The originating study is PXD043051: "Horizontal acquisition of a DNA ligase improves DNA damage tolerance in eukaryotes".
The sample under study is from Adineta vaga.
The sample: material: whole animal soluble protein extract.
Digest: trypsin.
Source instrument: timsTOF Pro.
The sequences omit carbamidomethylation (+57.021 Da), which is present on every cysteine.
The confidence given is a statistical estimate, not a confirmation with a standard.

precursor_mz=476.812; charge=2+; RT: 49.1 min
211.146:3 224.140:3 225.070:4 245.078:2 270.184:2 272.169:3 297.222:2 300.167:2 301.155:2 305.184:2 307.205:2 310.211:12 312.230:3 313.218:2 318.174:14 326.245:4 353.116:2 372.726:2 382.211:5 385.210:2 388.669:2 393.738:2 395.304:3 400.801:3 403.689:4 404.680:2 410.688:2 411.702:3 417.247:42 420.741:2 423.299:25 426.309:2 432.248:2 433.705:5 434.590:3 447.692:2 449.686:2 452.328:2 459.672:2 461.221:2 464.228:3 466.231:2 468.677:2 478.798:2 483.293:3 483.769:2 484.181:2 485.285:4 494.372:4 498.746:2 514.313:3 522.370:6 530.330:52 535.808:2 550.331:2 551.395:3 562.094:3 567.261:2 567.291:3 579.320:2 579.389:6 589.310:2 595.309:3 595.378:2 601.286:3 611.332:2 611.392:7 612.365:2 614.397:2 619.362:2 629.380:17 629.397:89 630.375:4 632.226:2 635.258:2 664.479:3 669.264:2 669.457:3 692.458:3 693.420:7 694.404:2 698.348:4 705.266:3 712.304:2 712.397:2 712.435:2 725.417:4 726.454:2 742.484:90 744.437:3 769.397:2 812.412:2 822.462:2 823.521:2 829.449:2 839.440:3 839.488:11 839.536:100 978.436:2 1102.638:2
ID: IPIVLVGNK
Confidence: 0.50
Could also be: LPIVLVGNK 0.25; IPIVIVGNK 0.25
Identified fragments, assuming the first:
| m/z | ion |
|---|---|
| 211.146 | b2 |
| 270.184 | int. LVG |
| 300.167 | y3-H2O |
| 301.155 | y3-NH3 |
| 310.211 | int. PIV |
| 312.230 | int. VLV |
| 318.174 | y3 |
| 326.245 | int. IVL |
| 395.304 | a4 |
| 417.247 | y4 |
| 423.299 | b4 |
| 522.370 | int. PIVLV |
| 530.330 | y5 |
| 579.389 | int. PIVLVG |
| 612.365 | y6-NH3 |
| 629.397 | y6 |
| 664.479 | a7 |
| 692.458 | b7 |
| 742.484 | y7 |
| 839.536 | y8 |